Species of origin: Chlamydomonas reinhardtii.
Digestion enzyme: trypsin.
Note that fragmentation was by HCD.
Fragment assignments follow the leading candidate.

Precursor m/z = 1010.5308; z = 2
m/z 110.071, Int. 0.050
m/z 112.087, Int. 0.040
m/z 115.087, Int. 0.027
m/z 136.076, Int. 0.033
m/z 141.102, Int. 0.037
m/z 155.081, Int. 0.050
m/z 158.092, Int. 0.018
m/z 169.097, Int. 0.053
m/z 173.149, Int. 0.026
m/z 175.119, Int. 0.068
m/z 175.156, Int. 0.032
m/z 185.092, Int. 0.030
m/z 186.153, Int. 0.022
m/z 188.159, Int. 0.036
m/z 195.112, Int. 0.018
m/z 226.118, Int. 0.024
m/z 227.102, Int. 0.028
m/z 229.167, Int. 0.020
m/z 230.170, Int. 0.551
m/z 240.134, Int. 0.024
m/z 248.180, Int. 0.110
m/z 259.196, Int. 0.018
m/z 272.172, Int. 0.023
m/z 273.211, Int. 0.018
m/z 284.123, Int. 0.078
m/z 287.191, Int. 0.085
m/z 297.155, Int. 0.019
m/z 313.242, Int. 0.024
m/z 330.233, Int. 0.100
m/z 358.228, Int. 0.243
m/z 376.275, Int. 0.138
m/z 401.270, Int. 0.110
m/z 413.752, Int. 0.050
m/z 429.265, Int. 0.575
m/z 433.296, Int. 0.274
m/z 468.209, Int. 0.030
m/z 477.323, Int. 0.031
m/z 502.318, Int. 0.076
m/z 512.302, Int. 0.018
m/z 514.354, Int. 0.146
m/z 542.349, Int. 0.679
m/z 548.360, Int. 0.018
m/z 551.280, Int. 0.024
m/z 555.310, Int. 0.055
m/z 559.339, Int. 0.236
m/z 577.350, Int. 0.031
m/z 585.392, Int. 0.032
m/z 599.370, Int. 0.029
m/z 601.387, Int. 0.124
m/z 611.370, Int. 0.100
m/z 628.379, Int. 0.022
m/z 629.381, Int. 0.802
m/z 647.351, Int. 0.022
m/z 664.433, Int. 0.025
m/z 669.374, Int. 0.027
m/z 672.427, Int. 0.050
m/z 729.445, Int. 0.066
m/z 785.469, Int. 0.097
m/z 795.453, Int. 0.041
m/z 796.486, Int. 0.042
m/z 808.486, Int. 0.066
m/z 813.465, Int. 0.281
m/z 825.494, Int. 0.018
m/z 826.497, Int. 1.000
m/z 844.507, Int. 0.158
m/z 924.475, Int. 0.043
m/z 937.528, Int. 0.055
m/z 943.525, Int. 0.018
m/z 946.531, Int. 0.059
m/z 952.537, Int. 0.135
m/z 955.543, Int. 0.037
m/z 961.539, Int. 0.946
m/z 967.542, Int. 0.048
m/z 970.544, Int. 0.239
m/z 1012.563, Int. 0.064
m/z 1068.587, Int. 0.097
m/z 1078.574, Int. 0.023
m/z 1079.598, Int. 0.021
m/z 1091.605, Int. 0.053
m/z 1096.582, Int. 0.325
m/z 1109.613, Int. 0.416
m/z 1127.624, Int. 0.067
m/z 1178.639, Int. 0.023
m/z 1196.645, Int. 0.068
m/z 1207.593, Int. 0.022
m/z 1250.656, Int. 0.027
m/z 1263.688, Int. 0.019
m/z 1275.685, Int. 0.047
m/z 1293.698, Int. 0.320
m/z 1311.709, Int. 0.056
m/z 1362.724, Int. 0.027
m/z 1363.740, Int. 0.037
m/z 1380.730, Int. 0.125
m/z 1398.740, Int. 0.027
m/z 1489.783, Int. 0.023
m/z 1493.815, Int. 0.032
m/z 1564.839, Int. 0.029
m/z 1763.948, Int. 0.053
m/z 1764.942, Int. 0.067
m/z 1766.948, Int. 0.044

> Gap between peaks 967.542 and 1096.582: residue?
Taking the difference yields 129.040, in agreement with glutamate (E), residue mass 129.043.

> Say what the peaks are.
y1+ +K(tmt) 376.28; y2+ +G 433.30; y7+ 924.48; y10+ +PGE 1207.59; b1+ +(tmt)-G 287.19; b2+ +A 358.23; b3+ +A 429.27; b4+ +L 542.35; b5+ +S 629.38; b7+ +PS 813.47; b9+ +PG 967.54; b10+ +E 1096.58; b12+ +PG 1250.66; b13+ +L 1363.74; y3-H3PO4+ 502.32; y4-H3PO4+ 559.34; y5-H3PO4+ 672.43; y6-H3PO4+ 729.45; y7-H3PO4+ 826.50; y8-H3PO4+ 955.54; y9-H3PO4+ 1012.56; y10-H3PO4+ 1109.61; y10-H3PO4++ 555.31; y11-H3PO4+ 1196.65; y12-H3PO4+ 1293.70; y12-H3PO4++ 647.35; y13-H3PO4+ 1380.73; y14-H3PO4+ 1493.82; y15-H3PO4+ 1564.84; b5-H2O+ 611.37; b7-H2O+ 795.45; b10-H2O+ 1078.57; b15-H3PO4+ 1489.78; a1+ 259.20; a2+ 330.23; a3+ 401.27; a4+ 514.35; a5+ 601.39; a7+ 785.47; a10+ 1068.59; precursor-H3PO4++ 961.54; int(PG) 155.08; int(SP) 185.09; int(EP) 227.10; int(PGE) 284.12; int(PSPGE) 468.21; int(PGEPGL) 551.28; tag ion 230.17

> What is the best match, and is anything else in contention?
(tmt)-GAALSPSPGEPGLGS(ph)GK(tmt), very high, 99%